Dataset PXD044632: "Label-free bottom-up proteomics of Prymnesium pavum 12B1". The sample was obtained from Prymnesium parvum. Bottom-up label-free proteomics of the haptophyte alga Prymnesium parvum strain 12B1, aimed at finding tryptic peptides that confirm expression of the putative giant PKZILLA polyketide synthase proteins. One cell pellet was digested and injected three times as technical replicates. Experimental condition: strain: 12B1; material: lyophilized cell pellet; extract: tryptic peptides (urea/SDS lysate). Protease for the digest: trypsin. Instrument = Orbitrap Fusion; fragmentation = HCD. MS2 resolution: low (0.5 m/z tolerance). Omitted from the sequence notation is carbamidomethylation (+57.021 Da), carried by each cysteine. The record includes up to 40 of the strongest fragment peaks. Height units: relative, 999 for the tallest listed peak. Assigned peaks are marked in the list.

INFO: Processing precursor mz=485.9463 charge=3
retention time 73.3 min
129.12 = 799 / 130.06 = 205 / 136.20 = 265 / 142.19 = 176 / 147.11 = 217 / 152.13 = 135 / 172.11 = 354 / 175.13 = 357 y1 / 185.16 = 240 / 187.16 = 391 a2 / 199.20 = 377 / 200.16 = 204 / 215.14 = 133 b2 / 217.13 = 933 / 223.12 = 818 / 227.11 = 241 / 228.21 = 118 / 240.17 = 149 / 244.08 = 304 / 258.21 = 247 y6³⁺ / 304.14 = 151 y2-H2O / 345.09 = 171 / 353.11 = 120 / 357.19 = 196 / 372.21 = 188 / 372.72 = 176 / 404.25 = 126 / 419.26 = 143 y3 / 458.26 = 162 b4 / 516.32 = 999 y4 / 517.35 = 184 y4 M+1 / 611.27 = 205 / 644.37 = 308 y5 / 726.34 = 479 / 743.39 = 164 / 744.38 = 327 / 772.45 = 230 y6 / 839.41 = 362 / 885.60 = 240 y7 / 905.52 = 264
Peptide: LTDQLLQKPPFR
Confidence in the match: 0.99
Molecular formula: C67H110N18O18 | Calculated monoisotopic mass: 1454.8245 Da | Precursor error: -5.1 ppm | Intensity explained: 30% | Observed mass: 1454.817 Da | Stretches of unproven order: L1-T2, D3-Q4, P10-F11